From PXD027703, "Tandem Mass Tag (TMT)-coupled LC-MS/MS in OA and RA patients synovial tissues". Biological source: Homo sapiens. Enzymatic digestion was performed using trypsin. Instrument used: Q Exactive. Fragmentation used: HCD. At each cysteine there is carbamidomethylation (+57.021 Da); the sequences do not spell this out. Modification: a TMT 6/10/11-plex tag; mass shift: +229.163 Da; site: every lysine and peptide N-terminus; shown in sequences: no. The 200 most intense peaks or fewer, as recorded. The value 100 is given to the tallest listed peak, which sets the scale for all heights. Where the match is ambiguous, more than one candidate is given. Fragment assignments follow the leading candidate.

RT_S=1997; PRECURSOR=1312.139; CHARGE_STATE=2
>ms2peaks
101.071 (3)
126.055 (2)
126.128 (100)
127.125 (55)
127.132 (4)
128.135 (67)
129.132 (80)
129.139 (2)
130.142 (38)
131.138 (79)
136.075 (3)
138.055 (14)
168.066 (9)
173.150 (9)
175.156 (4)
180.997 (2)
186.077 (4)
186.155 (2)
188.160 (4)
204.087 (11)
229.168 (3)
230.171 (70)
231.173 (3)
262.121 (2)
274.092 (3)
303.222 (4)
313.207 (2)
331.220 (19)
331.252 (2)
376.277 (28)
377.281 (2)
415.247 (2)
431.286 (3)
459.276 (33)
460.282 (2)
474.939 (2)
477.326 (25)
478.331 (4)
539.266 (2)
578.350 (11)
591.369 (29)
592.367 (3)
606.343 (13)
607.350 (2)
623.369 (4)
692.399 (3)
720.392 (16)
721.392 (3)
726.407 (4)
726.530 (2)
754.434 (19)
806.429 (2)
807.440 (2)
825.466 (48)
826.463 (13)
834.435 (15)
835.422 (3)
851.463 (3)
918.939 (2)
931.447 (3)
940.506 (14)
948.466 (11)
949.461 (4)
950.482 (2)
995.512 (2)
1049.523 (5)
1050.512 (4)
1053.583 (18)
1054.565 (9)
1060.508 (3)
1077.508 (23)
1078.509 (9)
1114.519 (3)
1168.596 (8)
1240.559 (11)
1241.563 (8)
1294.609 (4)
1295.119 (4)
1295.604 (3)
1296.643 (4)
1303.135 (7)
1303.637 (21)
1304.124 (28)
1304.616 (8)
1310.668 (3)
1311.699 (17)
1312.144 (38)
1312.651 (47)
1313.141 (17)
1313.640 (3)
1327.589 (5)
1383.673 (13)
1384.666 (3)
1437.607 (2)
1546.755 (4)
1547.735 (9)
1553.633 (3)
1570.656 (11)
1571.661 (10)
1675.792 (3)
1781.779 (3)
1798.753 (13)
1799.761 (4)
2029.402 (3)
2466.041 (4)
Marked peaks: 376.277 (y1), 477.326 (y2), 591.369 (y3), 754.434 (y4), 825.466 (y5), 940.506 (y6), 1053.583 (y7), 1168.596 (y8), 1296.643 (y9), 1383.673 (y10), 1546.755 (y11), 1675.792 (y12), 331.220 (b1), 459.276 (b2), 606.343 (b3), 720.392 (b4), 834.435 (b5), 948.466 (b6), 1077.508 (b7), 1240.559 (b8), 1327.589 (b9), 931.447 (b6-NH3), 1060.508 (b7-NH3), 1781.779 (b13-NH3), 303.222 (a1), 431.286 (a2), 578.350 (a3), 1049.523 (a7), 1303.135 (precursor-H2O++), 1303.637 (precursor-NH3++), 1312.144 (precursor++), 101.071 (imm Q), 136.075 (imm Y), 230.171 (intact tag), 126.128 (tag reporter), 127.125 (tag reporter), 127.132 (tag reporter), 128.135 (tag reporter), 129.132 (tag reporter), 129.139 (tag reporter), 130.142 (tag reporter), 131.138 (tag reporter), 231.173 (intact tag isotope), 377.281 (y1 isotope), 460.282 (b2 isotope), 478.331 (y2 isotope), 592.367 (y3 isotope), 607.350 (b3 isotope), 721.392 (b4 isotope), 826.463 (y5 isotope), 949.461 (b6 isotope), 1078.509 (b7 isotope), 1241.563 (b8 isotope), 1312.651 (precursor++ isotope), 1313.141 (precursor++ 2nd isotope), 1313.640 (precursor++ 3rd isotope), 1384.666 (y10 isotope)
Best match: TQFNNNEYSQDLDAYNTK
Assignment confidence: 0.99
Other possibilities: none
Chemical formula: C108[13C]8H173N27[15N]2O40
Bonds covered: 17 of 17
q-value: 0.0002
From protein: Apolipoprotein B-100 (APOB, P04114)
Position in protein: 1985-2002
Taxon: Homo sapiens
Precursor neutral mass: 2622.263 Da